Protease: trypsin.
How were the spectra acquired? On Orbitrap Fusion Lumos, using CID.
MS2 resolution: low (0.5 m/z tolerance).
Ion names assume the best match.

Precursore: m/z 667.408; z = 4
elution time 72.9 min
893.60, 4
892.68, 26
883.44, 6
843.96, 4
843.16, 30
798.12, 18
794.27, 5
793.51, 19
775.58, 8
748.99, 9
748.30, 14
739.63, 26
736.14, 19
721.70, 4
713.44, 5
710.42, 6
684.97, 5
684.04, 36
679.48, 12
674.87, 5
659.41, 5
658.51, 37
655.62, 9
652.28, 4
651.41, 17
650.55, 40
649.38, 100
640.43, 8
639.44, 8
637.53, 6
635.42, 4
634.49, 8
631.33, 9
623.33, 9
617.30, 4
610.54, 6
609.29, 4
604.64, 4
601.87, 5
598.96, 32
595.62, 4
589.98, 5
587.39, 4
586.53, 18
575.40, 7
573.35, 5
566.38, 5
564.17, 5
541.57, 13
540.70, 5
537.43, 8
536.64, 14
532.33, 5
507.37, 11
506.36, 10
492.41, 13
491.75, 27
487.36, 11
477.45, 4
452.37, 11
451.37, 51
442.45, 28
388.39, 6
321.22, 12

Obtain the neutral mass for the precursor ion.
From (m/z − 1.00728) × 4 we get 2665.603 Da.

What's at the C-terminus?
Lysine, K.

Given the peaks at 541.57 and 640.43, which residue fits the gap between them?
Gap of 98.86 observed, consistent with residue mass 99.07 for valine (V).

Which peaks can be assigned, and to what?
442.45 → b1
451.37 → y1
452.37 → y1 M+1
487.36 → b6^2
541.57 → b2
586.53 → b8^2
598.96 → y5^2
640.43 → b3
655.62 → y6^2
679.48 → b10^2
684.04 → y7^2
736.14 → b11^2
739.63 → y8-18^2 or b15^3
793.51 → b12^2
798.12 → y9^2
843.16 → b13^2
892.68 → b14^2

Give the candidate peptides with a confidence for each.
1. [+304.2071]-HVVFGEVVEGLDVVK[+304.2071]K[+304.2071] | 0.99

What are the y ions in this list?
y1, y5, y6, y7 and y9.

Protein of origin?
Peptidyl-prolyl cis-trans isomerase (Cyp1, P25007), residues 189 to 204; it is shared, with other genes numbering 1.

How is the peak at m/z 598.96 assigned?
m/z 598.96 is due to y5^2, that is, the last 5 residues (DVVKK), charge 2+.